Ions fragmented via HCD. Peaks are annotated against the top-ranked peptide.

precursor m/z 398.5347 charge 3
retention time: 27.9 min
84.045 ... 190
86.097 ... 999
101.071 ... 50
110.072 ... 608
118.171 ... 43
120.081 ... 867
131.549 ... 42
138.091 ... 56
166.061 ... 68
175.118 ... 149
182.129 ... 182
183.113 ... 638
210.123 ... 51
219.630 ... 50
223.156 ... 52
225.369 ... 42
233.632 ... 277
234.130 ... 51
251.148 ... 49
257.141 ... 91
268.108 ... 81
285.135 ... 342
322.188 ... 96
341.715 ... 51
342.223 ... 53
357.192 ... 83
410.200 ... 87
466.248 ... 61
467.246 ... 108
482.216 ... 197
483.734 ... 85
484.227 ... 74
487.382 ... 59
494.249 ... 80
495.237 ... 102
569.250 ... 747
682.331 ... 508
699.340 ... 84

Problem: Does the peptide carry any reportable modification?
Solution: Yes. Modification entry: carbamidomethylation on C7.

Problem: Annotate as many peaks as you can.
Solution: 175.12 is y1 | 322.19 is y2 | 482.22 is y3 | 569.25 is y4 | 682.33 is y5 | 410.20 is y6^2 | 483.73 is y7^2 | 210.12 is b2-18 | 357.19 is b3-18 | 494.25 is b4-18 | 495.24 is b4-17 | 101.07 is a1 | 223.16 is internal HI-28 | 251.15 is internal HI | 257.14 is internal FH-28 | 285.14 is internal FH | 84.05 is imm Q-17 | 86.10 is imm L/I | 110.07 is imm H | 120.08 is imm F

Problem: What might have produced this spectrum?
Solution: QVFHISC[+57.0215]FR (0.99)

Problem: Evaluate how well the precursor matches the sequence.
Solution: Theory gives m/z 398.5343; the error is then +0.9 ppm.